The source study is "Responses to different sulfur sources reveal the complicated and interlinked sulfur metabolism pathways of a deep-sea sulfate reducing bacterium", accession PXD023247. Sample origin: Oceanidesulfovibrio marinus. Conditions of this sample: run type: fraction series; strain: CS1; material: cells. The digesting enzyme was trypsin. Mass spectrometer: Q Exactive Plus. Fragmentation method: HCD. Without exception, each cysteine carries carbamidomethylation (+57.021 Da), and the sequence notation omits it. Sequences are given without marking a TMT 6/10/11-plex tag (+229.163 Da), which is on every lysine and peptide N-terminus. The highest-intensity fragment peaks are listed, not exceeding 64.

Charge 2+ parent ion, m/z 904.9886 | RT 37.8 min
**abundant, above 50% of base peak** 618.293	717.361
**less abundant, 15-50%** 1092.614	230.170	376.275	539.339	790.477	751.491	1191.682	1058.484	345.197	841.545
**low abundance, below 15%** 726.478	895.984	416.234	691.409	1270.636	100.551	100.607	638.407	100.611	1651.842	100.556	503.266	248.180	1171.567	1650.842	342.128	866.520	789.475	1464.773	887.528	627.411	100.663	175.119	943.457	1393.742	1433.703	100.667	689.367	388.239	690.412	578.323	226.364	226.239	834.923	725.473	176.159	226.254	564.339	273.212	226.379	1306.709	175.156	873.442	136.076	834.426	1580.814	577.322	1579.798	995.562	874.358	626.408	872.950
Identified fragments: 376.275 y1; 539.339 y2; 638.407 y3; 751.491 y4; 866.520 y5; 995.562 y6; 1092.614 y7; 1191.682 y8; 1306.709 y9; 1393.742 y10; 1464.773 y11; 345.197 b1; 416.234 b2; 503.266 b3; 618.293 b4; 717.361 b5; 943.457 b7; 1058.484 b8; 1171.567 b9; 1270.636 b10; 1433.703 b11; 388.239 a2; 689.367 a5; 895.984 prec-H2O²⁺; 342.128 int(PED); 136.076 immonium Y; 230.170 cleaved tag
Leading candidate: DASDVPEDLVYK
Match confidence: 99%
Next best: none in contention
Mods: only the fixed ones
Monoisotopic mass: 1807.9609 Da
Precursor error: +0.9 ppm
Intensity explained: 71%
Order not fixed by the main ion series: none